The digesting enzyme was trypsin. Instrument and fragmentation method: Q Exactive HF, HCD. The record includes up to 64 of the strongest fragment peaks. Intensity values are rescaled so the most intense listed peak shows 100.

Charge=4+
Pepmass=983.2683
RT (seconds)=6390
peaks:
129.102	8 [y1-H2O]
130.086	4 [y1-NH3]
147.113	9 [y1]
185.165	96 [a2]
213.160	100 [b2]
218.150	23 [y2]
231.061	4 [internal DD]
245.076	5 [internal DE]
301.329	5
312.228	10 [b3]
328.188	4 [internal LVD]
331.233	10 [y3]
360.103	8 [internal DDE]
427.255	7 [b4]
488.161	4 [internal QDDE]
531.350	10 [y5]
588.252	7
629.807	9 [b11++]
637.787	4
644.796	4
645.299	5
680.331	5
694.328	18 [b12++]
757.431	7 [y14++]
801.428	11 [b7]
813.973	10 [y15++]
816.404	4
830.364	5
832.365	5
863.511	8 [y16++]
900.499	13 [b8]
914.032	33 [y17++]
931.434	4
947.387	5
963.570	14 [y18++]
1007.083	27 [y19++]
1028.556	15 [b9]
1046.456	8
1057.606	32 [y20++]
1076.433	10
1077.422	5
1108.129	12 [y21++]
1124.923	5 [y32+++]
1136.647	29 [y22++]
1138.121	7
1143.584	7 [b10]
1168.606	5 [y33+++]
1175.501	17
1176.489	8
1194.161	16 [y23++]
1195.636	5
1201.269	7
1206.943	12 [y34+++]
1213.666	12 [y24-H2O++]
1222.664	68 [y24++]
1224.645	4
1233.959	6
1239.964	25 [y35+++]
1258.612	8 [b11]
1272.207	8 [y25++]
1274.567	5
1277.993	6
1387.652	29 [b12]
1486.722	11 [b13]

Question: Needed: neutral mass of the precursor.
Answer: 3929.044 Da [(m/z − 1.00728) × 4].

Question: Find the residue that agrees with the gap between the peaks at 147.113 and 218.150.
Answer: A residue mass of 71.037, that of alanine (A), matches the observed gap of 71.037.

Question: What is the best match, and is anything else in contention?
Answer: VLVDMSRVQDDEVGDGTTSVTVLAAELLREAESLIAK - almost certain

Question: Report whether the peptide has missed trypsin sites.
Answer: missed=2; after R7 and R29.